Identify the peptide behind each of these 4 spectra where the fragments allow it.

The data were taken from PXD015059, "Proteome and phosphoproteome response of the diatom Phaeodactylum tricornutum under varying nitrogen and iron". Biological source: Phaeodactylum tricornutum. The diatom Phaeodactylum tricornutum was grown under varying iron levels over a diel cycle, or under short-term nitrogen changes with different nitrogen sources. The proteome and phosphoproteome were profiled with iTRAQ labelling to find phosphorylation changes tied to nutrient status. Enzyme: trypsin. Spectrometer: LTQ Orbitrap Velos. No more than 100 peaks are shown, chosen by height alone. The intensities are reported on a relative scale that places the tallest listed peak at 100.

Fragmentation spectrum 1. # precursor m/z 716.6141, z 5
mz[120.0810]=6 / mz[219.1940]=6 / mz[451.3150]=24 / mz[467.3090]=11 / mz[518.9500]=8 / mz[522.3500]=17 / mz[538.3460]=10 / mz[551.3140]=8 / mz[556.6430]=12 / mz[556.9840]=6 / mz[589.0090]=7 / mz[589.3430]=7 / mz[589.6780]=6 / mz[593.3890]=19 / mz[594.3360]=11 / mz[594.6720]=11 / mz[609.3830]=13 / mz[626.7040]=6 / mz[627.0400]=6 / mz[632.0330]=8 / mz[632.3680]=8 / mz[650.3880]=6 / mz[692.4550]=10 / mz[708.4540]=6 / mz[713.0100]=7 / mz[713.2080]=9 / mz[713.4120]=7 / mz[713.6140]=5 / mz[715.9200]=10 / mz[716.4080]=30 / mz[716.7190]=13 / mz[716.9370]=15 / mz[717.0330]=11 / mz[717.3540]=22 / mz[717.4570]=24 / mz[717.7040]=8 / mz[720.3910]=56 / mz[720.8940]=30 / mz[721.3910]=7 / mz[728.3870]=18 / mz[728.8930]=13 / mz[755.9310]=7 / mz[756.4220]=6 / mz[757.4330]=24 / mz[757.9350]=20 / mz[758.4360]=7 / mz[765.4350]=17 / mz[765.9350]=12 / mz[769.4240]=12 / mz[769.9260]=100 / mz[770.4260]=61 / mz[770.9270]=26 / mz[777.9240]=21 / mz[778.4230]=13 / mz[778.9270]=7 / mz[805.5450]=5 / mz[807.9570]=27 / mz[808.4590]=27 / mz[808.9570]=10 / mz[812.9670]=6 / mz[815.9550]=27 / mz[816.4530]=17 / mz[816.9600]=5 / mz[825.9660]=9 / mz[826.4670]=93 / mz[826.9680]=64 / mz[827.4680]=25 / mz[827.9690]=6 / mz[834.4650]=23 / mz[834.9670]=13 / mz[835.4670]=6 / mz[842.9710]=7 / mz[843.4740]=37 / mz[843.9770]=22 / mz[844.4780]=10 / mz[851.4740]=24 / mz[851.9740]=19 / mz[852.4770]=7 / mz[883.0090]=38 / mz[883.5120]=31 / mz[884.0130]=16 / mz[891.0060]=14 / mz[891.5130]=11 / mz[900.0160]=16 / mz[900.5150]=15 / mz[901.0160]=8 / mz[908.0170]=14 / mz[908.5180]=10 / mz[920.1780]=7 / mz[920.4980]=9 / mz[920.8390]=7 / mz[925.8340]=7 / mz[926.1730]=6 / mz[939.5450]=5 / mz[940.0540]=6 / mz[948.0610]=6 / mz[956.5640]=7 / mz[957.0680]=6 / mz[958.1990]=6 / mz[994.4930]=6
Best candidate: (itraq8)-K(itraq8)ETEDLDVIIIATGSEVQH(ox)ALVAAK(itraq8) - 0.70
Peak assignments: y1 451.3150, y2 522.3500, y3 593.3890, y4 692.4550, y5 805.5450, y12++ 765.4350, y13++ 815.9550, y14++ 851.4740, y15++ 908.0170, b7++ 720.3910, b8++ 769.9260, b9++ 826.4670, b10++ 883.0090, b11++ 939.5450, y12-H2O++ 756.4220, y14-NH3++ 842.9710, precursor-H2O^5 713.0100, precursor-NH3^5 713.2080, precursor-NH3^5 iso1 713.4120, precursor-NH3^5 iso2 713.6140, b7++ iso1 720.8940, b7++ iso2 721.3910, y12++ iso1 765.9350, b8++ iso1 770.4260, b8++ iso2 770.9270, y13++ iso1 816.4530, y13++ iso2 816.9600, b9++ iso1 826.9680, b9++ iso2 827.4680, b9++ iso3 827.9690, y14++ iso1 851.9740, y14++ iso2 852.4770, b10++ iso1 883.5120, b10++ iso2 884.0130, y15++ iso1 908.5180, b11++ iso1 940.0540

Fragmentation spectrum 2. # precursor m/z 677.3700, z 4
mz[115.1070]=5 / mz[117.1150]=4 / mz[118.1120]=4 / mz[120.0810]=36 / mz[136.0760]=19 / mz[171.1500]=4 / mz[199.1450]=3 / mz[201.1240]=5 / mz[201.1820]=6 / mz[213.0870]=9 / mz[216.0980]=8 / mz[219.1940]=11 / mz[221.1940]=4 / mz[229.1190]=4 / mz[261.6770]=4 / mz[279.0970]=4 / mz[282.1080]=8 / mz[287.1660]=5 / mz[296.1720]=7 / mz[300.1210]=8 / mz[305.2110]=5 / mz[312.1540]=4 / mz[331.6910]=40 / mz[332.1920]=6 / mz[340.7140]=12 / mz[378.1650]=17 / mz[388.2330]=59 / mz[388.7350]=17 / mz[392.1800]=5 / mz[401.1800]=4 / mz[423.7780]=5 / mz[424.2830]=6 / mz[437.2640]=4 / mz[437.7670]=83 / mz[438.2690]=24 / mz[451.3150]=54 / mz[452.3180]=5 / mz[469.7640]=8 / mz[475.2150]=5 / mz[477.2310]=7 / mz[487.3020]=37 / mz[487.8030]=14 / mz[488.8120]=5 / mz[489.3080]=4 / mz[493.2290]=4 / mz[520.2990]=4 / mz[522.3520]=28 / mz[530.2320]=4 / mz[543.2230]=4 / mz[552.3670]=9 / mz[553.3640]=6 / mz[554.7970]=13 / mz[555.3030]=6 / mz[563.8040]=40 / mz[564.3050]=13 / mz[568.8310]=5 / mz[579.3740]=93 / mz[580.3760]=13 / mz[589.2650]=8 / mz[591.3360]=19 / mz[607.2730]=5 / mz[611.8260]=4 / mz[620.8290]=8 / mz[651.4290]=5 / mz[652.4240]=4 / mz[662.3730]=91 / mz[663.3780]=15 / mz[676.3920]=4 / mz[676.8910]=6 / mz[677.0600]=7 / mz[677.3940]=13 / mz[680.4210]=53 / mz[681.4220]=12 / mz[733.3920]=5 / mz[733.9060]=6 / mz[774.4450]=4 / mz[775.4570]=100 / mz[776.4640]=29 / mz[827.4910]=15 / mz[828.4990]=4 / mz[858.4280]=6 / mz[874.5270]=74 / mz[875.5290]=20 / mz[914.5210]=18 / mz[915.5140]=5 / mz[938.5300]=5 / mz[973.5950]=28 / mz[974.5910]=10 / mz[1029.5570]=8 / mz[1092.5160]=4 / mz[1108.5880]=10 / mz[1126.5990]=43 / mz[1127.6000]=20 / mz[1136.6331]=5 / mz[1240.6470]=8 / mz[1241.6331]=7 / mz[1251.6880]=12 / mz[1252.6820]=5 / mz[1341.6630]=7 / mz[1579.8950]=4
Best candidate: (itraq8)-GASAAIVVYDITNPDSFTGAK(itraq8) picked at isotope +1 - 0.65 or (itraq8)-GASAAIVVYDITN(deam)PDSFTGAK(itraq8) - 0.35
Peak assignments for the first candidate: y1 451.3150, y2 522.3520, y2++ 261.6770, y3 579.3740, y4 680.4210, y4++ 340.7140, y5 827.4910, y6 914.5210, y7 1029.5570, y8 1126.5990, y8++ 563.8040, y9 1240.6470, y9++ 620.8290, b3 520.2990, b4 591.3360, b5 662.3730, b6 775.4570, b7 874.5270, b8 973.5950, b10 1251.6880, y8-H2O 1108.5880, y8-H2O++ 554.7970, y9-H2O++ 611.8260, y13-NH3++ 858.4280, int VV-CO 171.1500, int VV 199.1450, int DI-CO 201.1240, int PD 213.0870, int TN 216.0980, int DI 229.1190, int YD 279.0970, int VYD 378.1650, int YDI 392.1800, int VVYD 477.2310, int YDIT 493.2290, imm. Y 136.0760, intact tag 305.2110, tag reporter 115.1070, tag reporter 117.1150, tag reporter 118.1120, y1 iso1 452.3180, y8-H2O++ iso1 555.3030, y8++ iso1 564.3050, y3 iso1 580.3760, b5 iso1 663.3780, y4 iso1 681.4220, b6 iso1 776.4640, y5 iso1 828.4990, b7 iso1 875.5290, b8 iso1 974.5910, y8 iso1 1127.6000, b10 iso1 1252.6820

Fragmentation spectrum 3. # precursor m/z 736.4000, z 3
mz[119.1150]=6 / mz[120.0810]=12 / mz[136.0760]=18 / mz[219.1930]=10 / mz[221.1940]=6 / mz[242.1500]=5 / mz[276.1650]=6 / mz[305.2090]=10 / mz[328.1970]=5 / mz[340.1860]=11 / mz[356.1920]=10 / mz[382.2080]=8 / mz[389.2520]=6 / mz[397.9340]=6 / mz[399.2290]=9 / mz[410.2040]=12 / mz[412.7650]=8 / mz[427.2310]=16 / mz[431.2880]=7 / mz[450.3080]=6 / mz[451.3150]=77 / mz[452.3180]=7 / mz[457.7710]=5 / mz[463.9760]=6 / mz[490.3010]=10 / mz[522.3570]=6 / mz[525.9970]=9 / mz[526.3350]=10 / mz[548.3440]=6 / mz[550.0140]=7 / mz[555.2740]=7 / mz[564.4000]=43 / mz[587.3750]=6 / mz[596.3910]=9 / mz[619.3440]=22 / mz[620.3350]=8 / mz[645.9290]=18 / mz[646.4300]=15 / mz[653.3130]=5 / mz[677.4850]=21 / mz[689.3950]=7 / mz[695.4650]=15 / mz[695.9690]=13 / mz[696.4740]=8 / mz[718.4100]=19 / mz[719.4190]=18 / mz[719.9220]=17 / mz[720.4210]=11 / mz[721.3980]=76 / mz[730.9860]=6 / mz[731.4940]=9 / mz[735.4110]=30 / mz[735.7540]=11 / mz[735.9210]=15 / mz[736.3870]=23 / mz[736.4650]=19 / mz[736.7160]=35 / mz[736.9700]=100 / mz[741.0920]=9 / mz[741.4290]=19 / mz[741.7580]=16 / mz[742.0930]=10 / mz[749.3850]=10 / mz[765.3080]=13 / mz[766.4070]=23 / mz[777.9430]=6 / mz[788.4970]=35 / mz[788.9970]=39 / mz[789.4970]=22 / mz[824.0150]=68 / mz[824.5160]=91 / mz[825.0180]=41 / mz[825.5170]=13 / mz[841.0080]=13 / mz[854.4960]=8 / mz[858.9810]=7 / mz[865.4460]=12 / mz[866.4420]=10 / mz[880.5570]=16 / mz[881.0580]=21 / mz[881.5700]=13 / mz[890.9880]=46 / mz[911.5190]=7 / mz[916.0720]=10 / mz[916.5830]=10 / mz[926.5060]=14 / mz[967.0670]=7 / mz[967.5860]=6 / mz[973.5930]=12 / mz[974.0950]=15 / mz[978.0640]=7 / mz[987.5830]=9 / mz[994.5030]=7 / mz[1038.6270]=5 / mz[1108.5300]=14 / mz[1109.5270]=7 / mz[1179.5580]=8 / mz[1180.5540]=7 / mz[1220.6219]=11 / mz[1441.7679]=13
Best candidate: ANGLAPEIPEDLYM(ox)LIK(itraq8) - 0.99
Peak assignments: y1 451.3150, y2 564.4000, y3 677.4850, y4 824.5160, y4++ 412.7650, y5 987.5830, y9 1441.7679, y9++ 721.3980, y10++ 777.9430, y12++ 890.9880, y13++ 926.5060, b4 356.1920, b5 427.2310, b7 653.3130, b8 766.4070, b12 1220.6219, y9-CH4SO++ 689.3950, b5-NH3 410.2040, b8-NH3 749.3850, a4 328.1970, int GLA 242.1500, int PEI 340.1860, int PEDLYM(ox) 765.3080, imm. Y 136.0760, tag reporter 119.1150, y1 iso1 452.3180, y4 iso1 825.5170

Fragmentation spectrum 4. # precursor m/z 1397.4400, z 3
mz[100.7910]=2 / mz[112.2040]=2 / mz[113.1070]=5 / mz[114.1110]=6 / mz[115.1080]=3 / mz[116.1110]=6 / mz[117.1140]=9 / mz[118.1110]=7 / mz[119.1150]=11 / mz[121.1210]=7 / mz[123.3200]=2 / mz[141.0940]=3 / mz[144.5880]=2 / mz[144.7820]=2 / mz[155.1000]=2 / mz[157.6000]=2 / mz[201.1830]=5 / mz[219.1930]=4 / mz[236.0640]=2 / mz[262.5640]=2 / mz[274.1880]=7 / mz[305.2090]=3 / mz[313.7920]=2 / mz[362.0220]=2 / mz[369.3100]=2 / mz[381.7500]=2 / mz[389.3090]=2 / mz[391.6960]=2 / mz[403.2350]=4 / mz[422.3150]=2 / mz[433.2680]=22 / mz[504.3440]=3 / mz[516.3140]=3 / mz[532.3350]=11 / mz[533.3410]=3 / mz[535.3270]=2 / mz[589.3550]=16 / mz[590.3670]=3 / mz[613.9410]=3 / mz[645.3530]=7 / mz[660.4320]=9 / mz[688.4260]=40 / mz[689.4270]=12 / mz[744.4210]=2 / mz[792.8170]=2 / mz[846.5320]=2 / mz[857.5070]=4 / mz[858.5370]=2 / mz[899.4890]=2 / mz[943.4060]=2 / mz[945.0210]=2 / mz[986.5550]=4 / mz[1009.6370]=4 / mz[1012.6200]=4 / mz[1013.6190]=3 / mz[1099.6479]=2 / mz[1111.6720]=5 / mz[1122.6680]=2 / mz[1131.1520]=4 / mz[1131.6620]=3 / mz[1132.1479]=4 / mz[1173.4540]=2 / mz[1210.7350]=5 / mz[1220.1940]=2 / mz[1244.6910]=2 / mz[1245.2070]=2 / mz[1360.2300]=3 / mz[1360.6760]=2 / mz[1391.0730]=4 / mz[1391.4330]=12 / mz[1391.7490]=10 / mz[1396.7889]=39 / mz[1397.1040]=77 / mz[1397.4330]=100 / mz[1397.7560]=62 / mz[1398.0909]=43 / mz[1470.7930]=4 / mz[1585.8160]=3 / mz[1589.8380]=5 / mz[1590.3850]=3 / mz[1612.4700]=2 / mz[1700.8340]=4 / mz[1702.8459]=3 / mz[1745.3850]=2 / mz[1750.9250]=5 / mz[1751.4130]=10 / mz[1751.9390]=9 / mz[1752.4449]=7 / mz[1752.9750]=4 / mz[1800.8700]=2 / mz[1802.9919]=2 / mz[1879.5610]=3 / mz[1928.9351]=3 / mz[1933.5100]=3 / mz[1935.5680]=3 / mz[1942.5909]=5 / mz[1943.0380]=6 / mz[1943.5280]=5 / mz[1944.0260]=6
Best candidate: (itraq8)-QVGVPNIVVFLNK(itraq8)EDQVDDEELLELVELEVR picked at isotope +2 - 0.95
Peak assignments: y2 274.1880, y3 403.2350, y4 516.3140, y5 645.3530, y6 744.4210, y7 857.5070, y8 986.5550, y9 1099.6479, y12 1470.7930, y13 1585.8160, y14 1700.8340, y27++ 1750.9250, b1 433.2680, b2 532.3350, b3 589.3550, b4 688.4260, b7 1012.6200, b8 1111.6720, b9 1210.7350, b15++ 1131.1520, a2 504.3440, a4 660.4320, precursor-NH3+++ 1391.0730, intact tag 305.2090, tag reporter 113.1070, tag reporter 114.1110, tag reporter 115.1080, tag reporter 116.1110, tag reporter 117.1140, tag reporter 118.1110, tag reporter 119.1150, tag reporter 121.1210, b2 iso1 533.3410, b4 iso1 689.4270, b7 iso1 1013.6190, b15++ iso1 1131.6620, y27++ iso1 1751.4130